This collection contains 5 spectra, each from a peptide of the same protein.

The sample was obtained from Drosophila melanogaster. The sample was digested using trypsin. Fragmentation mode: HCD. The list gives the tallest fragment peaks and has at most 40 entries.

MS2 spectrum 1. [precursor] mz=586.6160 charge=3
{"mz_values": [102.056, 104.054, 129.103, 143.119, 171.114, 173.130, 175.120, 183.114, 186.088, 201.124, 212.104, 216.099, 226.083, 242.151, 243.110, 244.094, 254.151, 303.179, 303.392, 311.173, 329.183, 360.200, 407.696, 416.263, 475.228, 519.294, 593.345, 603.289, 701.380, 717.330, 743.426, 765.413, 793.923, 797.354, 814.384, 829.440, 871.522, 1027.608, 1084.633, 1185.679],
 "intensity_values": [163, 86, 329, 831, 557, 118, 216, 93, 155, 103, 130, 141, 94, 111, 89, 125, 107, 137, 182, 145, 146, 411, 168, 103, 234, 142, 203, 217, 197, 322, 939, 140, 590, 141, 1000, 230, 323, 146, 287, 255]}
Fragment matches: 175.120 (y1 +R), 303.179 (y2 +Q), 360.200 (y3 +G), 475.228 (y4 +D), 603.289 (y5 +Q), 717.330 (y6 +N), 814.384 (y7 +P), 407.696 (y7 2+), 201.124 (b2 +LS), 329.183 (b4 +AG), 797.354 (y7-NH3), 183.114 (b2-H2O), 254.151 (b3-H2O), 311.173 (b4-H2O), 173.130 (a2), 216.099 (internal SAG), 242.151 (internal AGL), 243.110 (internal GAN), 102.056 (Imm-E), 104.054 (Imm-M)
Sequence: LSAGLMGANEPNQDGQR, 99%

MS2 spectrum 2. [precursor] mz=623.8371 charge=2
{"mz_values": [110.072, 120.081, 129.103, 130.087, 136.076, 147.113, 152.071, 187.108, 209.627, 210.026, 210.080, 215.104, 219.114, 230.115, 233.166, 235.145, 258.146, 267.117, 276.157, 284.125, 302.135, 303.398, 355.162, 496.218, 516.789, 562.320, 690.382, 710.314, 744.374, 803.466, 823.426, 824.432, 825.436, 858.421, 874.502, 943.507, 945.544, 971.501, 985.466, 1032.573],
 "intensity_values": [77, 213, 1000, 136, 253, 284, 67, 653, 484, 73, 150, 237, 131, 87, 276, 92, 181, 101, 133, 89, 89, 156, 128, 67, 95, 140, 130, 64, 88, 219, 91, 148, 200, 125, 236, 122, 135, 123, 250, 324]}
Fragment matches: 147.113 (y1 +K), 562.320 (y5), 690.382 (y6 +Q), 803.466 (y7 +L), 874.502 (y8 +A), 945.544 (y9 +A), 1032.573 (y10 +S), 516.789 (y10 2+), 215.104 (b2 +DV), 302.135 (b3 +S), 129.103 (y1-H2O), 130.087 (y1-NH3), 284.125 (b3-H2O), 355.162 (b4-H2O), 187.108 (a2), 230.115 (internal SAA), 258.146 (internal VSA)
Sequence: DVSAALQTAKDK, 99%

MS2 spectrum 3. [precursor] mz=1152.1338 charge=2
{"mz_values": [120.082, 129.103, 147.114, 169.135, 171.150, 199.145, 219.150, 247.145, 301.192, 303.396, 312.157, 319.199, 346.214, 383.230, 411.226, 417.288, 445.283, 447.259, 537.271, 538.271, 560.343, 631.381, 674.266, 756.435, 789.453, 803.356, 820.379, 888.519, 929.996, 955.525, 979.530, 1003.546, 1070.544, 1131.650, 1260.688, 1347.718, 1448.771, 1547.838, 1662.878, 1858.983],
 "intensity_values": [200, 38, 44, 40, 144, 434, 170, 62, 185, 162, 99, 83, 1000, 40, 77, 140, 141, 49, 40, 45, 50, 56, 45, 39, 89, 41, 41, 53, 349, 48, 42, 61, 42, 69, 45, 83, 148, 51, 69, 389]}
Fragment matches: 147.114 (y1 +K), 319.199 (y3 +TA), 447.259 (y4 +Q), 560.343 (y5 +L), 631.381 (y6 +A), 789.453 (y8 +SA), 888.519 (y9 +V), 1003.546 (y10 +D), 1131.650 (y11 +K), 1260.688 (y12 +E), 1347.718 (y13 +S), 1448.771 (y14 +T), 1547.838 (y15 +V), 1858.983 (y18 +PVD), 929.996 (y18 2+), 979.530 (y19 2+ +V), 199.145 (b2 +VV), 346.214 (b3 +F), 445.283 (b4 +V), 756.435 (b7 +PVD), 129.103 (y1-H2O), 301.192 (y3-H2O), 171.150 (a2), 417.288 (a4), 219.150 (internal VF-CO), 247.145 (internal VF), 312.157 (internal PVD), 411.226 (internal VPVD), 120.082 (Imm-F)
Sequence: VVFVPVDVTSEKDVSAALQTAK, 99%

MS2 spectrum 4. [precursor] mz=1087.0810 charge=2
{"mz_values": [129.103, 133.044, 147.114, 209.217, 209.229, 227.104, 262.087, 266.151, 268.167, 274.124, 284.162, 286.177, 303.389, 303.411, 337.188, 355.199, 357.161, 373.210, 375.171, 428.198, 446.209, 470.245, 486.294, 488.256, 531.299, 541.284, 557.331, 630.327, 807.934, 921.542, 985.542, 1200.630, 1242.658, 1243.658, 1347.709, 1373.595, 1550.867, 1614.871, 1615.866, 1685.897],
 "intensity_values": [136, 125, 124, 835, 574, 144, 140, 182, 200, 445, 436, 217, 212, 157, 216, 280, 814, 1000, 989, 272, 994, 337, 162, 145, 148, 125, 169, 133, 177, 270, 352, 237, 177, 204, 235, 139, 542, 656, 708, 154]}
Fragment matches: 147.114 (y1 +K), 373.210 (y3 +PE), 486.294 (y4 +L), 557.331 (y5 +A), 985.542 (y9), 1200.630 (y11 +NT), 1347.709 (y12 +F), 1614.871 (y15 +PGL), 807.934 (y15 2+), 1685.897 (y16 +A), 274.124 (b2 +IC[Carbamidomethyl]), 375.171 (b3 +T), 488.256 (b4 +I), 129.103 (y1-H2O), 355.199 (y3-H2O), 921.542 (y9-CH4SO), 1550.867 (y15-CH4SO), 357.161 (b3-H2O), 470.245 (b4-H2O), 541.284 (b5-H2O), 227.104 (internal PE), 262.087 (internal C[Carbamidomethyl]T), 268.167 (internal PGL), 286.177 (internal TIA), 446.209 (internal C[Carbamidomethyl]TIA), 630.327 (internal PGLFNT), 133.044 (Imm-C(cam)), 1615.866 (y15 13C)
Sequence: IC[Carbamidomethyl]TIAPGLFNTPM[Oxidation]LAALPEK, 99%

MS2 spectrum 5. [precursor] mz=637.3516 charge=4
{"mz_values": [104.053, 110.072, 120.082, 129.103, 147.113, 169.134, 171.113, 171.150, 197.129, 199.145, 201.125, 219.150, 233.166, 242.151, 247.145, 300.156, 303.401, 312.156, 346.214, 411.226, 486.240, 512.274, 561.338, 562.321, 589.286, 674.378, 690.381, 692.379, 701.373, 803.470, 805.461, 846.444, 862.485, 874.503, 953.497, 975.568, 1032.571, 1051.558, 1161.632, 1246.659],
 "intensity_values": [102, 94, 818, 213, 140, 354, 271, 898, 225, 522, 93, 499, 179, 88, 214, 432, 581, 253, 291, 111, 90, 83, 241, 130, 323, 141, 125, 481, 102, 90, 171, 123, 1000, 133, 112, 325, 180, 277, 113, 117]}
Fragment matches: 147.113 (y1 +K), 562.321 (y5), 690.381 (y6 +Q), 803.470 (y7 +L), 874.503 (y8 +A), 1032.571 (y10 +SA), 1246.659 (y12 +DV), 846.444 (y16 2+), 953.497 (y18 2+ +DV), 1051.558 (y20 2+ +PV), 701.373 (y20 3+), 199.145 (b2 +VV), 346.214 (b3 +F), 129.103 (y1-H2O), 171.150 (a2), 312.156 (internal PVD), 411.226 (internal VPVD), 512.274 (internal PVDVT), 120.082 (Imm-F)
Sequence: VVFVPVDVTSEKDVSAALQTAKDK, 99%

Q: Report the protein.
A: 3-hydroxyacyl-CoA dehydrogenase type-2 (scu, O18404).

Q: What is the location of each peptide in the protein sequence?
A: VVFVPVDVTSEKDVSAALQTAK (52-73), VVFVPVDVTSEKDVSAALQTAKDK (52-75), DVSAALQTAKDK (64-75), LSAGLMGANEPNQDGQR (125-141), ICTIAPGLFNTPMLAALPEK (187-206).

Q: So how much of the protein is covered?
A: Coverage by residue: 61 of 255 (24%).